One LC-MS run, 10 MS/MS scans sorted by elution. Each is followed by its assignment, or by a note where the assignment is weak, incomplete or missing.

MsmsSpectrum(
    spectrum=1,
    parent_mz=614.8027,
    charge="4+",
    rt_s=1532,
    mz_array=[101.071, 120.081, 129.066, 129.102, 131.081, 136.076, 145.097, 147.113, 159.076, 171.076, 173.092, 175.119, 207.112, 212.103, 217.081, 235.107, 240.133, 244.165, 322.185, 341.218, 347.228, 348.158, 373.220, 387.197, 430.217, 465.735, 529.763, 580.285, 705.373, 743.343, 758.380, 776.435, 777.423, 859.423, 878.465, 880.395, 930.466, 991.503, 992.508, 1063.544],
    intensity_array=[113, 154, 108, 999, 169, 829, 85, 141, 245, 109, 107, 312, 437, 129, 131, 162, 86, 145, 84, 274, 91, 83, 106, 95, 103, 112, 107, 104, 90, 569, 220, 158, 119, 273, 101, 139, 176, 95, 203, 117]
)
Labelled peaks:
  175.119 y1 +R
  387.197 y3 +PD
  758.380 y7
  859.423 y8 +T
  430.217 y8^2+
  930.466 y9 +A
  465.735 y9^2+
  529.763 y11^2+ +GA
  580.285 y12^2+ +T
  217.081 b2 +TD
  101.071 immonium Q
Interpretation: TDEKPIEDAQVATGAATGGEKPDR
Estimated probability: 90%
Chemical formula: C101H166N30O41
Bond coverage: 8 of 23

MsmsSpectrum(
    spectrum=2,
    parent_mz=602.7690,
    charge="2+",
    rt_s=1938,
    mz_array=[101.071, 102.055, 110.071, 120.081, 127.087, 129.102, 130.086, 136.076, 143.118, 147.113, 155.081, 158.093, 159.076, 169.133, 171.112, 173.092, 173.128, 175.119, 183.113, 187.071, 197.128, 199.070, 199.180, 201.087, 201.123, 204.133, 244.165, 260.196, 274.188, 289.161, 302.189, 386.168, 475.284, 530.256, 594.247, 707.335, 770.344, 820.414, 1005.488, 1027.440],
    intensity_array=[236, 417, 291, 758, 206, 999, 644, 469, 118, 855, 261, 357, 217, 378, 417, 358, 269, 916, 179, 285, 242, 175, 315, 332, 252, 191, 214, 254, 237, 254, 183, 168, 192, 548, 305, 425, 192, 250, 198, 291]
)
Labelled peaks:
  175.119 y1 +R
  171.112 b2 +IG
  158.093 y1-NH3
  770.344 y6-CH4SO
  143.118 a2
  594.247 prec-NH3^2+
  102.055 immonium E
  120.081 immonium F
  136.076 immonium Y
Interpretation: IGAEFM(ox)SYDR
Estimated probability: 60%

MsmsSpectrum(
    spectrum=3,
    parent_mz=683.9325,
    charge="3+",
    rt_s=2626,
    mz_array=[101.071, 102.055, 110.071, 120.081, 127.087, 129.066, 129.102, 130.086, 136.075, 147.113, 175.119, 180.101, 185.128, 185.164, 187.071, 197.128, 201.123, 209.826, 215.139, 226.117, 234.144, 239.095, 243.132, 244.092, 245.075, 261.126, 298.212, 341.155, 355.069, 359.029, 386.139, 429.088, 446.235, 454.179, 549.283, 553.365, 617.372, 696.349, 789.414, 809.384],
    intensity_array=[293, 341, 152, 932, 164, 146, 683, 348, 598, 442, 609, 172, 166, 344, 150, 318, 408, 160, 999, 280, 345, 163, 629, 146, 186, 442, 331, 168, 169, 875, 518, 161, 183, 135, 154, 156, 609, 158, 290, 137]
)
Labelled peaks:
  147.113 y1 +K
  234.144 y2 +S
  549.283 y5 +SDI
  696.349 y6 +F
  129.102 y1-H2O
  130.086 y1-NH3
  102.055 a1
  120.081 immonium F
Interpretation: ESAM(ox)C(cam)AEEDEDAFSDISK
Estimated probability: 60%

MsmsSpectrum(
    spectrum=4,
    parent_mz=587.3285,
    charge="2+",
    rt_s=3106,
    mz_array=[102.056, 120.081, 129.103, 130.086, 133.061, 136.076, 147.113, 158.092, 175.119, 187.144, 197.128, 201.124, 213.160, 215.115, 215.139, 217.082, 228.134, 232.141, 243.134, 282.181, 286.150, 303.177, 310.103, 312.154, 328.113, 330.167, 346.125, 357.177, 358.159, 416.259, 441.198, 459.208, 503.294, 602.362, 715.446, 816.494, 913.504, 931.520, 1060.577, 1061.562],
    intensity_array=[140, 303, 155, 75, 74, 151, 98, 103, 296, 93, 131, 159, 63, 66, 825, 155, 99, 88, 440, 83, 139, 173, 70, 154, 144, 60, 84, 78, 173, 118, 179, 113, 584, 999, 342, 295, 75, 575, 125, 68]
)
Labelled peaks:
  175.119 y1 +R
  232.141 y2 +G
  303.177 y3 +A
  416.259 y4 +I
  503.294 y5 +S
  602.362 y6 +V
  715.446 y7 +I
  816.494 y8 +T
  931.520 y9 +D
  243.134 b2 +LE
  358.159 b3 +D
  459.208 b4 +T
  158.092 y1-NH3
  215.115 y2-NH3
  286.150 y3-NH3
  913.504 y9-H2O
  441.198 b4-H2O
  215.139 a2
  330.167 a3
  201.124 internal SI
  213.160 internal IV
  217.082 internal DT
  328.113 internal EDT-H2O
  346.125 internal EDT
  102.056 immonium E
Interpretation: LEDTIVSIAGR
Estimated probability: 99%
Chemical formula: C50H88N14O18
Bond coverage: 9 of 10

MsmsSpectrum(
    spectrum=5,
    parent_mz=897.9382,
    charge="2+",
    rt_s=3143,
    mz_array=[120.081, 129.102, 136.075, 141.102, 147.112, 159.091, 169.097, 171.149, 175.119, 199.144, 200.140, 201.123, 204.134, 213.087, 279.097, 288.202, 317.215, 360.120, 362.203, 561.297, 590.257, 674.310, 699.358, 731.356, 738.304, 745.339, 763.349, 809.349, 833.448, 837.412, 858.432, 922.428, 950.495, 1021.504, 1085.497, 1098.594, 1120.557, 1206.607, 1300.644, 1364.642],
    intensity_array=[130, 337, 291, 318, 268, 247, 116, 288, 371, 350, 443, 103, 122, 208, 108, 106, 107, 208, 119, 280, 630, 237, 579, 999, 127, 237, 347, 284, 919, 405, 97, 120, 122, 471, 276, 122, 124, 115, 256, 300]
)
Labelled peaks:
  175.119 y1 +R
  738.304 y6
  809.349 y7 +A
  922.428 y8 +I
  1085.497 y9 +Y
  763.349 y13^2+
  199.144 b2 +VV
  674.310 y6-CH4SO
  858.432 y8-CH4SO
  1120.557 y10-CH4SO
  1364.642 y12-CH4SO
  731.356 y13-CH4SO^2+
  171.149 a2
  136.075 immonium Y
Interpretation: VVAPPM(ox)VYIAGEEM(ox)TR
Estimated probability: 90%
Chemical formula: C78H127N19O25S2
Bond coverage: 7 of 15

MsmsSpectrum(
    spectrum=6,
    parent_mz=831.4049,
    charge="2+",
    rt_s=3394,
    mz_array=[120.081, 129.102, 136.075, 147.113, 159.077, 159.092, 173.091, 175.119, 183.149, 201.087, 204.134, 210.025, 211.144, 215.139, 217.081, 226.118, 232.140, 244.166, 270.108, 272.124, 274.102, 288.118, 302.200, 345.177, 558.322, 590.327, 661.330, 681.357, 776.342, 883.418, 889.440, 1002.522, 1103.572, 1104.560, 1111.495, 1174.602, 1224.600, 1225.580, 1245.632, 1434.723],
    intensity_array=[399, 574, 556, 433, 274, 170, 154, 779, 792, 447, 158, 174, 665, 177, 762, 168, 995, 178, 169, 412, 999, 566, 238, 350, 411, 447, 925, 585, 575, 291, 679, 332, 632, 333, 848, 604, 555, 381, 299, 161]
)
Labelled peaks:
  175.119 y1 +R
  232.140 y2 +G
  661.330 y6
  776.342 y7 +D
  889.440 y8 +L
  1002.522 y9 +L
  1103.572 y10 +T
  1174.602 y11 +A
  1245.632 y12 +A
  217.081 b2 +TD
  288.118 b3 +A
  270.108 b3-H2O
  272.124 internal AEA
Interpretation: TDAEAATLLDSNIDGR
Estimated probability: 99%
Chemical formula: C67H112N20O29
Bond coverage: 11 of 15

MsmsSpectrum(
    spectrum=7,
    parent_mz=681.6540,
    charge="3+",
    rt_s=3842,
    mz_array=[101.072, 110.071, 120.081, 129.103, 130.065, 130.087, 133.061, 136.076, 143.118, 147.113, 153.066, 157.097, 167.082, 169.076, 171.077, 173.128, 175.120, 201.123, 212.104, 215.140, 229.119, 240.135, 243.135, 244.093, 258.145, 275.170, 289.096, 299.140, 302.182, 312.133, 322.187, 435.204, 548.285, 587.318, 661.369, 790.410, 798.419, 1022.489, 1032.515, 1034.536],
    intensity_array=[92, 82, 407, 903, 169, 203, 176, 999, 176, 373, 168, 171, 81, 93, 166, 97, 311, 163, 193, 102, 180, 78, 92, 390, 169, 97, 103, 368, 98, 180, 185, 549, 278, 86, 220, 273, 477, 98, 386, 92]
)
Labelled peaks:
  147.113 y1 +K
  275.170 y2 +Q
  435.204 y3 +C(cam)
  548.285 y4 +L
  661.369 y5 +L
  790.410 y6 +E
  129.103 y1-H2O
  130.087 y1-NH3
  258.145 y2-NH3
  299.140 a2
  101.072 immonium Q
  136.076 immonium Y
Interpretation: YYGGNENIDQVELLC(cam)QK
Estimated probability: 90%
Chemical formula: C88H135N23O31S
Bond coverage: 6 of 16

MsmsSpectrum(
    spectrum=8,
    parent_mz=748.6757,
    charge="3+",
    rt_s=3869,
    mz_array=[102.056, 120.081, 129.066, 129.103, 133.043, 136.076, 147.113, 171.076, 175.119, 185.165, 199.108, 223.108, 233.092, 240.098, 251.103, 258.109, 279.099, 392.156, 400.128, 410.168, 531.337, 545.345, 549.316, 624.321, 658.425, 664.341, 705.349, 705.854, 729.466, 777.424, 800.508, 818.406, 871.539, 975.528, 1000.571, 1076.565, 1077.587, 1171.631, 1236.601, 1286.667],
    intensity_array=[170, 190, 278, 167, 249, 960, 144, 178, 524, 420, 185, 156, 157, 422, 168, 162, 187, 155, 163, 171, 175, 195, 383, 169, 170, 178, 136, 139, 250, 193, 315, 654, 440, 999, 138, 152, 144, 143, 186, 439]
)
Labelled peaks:
  175.119 y1 +R
  531.337 y4 +SLR
  705.349 y12^2+
  818.406 y14^2+ +PE
  279.099 b2 +YD
  251.103 a2
  102.056 immonium E
  136.076 immonium Y
  705.854 y12^2+ isotope
Interpretation: YDDTNPEAESAEYIDSLRR
Estimated probability: 90%
Chemical formula: C94H142N26O38
Bond coverage: 5 of 18
Likely interfering peptide: EQC(cam)TPTLDINFR (2+), giving b2 258.109, y4 549.316, y5 664.341, y6 777.424, y8 975.528, y10 1236.601

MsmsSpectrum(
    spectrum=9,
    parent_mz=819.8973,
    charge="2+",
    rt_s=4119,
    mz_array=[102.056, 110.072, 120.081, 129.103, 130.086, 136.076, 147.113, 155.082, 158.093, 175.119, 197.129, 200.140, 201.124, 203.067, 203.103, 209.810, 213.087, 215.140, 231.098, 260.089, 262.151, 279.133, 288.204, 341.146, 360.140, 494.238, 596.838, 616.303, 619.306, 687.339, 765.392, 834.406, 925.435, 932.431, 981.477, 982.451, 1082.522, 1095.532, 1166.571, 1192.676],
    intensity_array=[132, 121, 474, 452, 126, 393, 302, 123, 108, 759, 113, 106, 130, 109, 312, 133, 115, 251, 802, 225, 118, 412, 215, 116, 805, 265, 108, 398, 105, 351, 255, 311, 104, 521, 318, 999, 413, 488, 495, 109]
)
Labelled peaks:
  175.119 y1 +R
  494.238 y4 +GFD
  765.392 y7 +GTI
  925.435 y8 +C(cam)
  982.451 y9 +G
  1095.532 y10 +L
  1166.571 y11 +A
  231.098 b2 +TE
  360.140 b3 +E
  158.093 y1-NH3
  213.087 b2-H2O
  203.103 a2
  197.129 internal TI-H2O
  215.140 internal TI
  102.056 immonium E
  120.081 immonium F
Interpretation: TEEIALGC(cam)GTIGFDR
Estimated probability: 99%
Chemical formula: C69H111N19O25S
Bond coverage: 9 of 14

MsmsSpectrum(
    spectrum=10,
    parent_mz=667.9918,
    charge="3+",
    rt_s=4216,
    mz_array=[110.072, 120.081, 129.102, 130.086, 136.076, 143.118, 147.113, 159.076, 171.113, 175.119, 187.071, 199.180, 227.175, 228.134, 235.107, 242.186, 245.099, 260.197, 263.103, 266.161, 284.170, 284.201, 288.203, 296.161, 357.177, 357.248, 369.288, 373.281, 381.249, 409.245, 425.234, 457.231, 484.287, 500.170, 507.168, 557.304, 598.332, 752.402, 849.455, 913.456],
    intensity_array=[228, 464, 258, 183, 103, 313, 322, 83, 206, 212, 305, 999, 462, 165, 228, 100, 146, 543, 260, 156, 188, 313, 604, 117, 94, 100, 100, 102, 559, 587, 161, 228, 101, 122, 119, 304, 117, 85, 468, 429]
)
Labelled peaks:
  147.113 y1 +K
  284.170 y2 +H
  484.287 y4 +SL
  598.332 y5 +N
  913.456 y8 +PM(ox)A
  457.231 y8^2+
  227.175 b2 +LL
  129.102 y1-H2O
  130.086 y1-NH3
  266.161 y2-H2O
  752.402 y7-CH4SO
  849.455 y8-CH4SO
  425.234 y8-CH4SO^2+
  199.180 a2
  228.134 internal GLG
  357.177 internal GLGE
  507.168 internal FDED
  110.072 immonium H
  120.081 immonium F
Interpretation: LLGLGEFDEDPM(ox)ANSLHK
Estimated probability: 90%
Chemical formula: C87H136N22O30S
Bond coverage: 6 of 17

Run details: Organism of origin: Phaeodactylum tricornutum. Sample conditions: strain: Pt1 CCMP2561; material: cells; time: 7 days. The digest was prepared with trypsin. MS instrument: Q Exactive HF | fragmentation: HCD.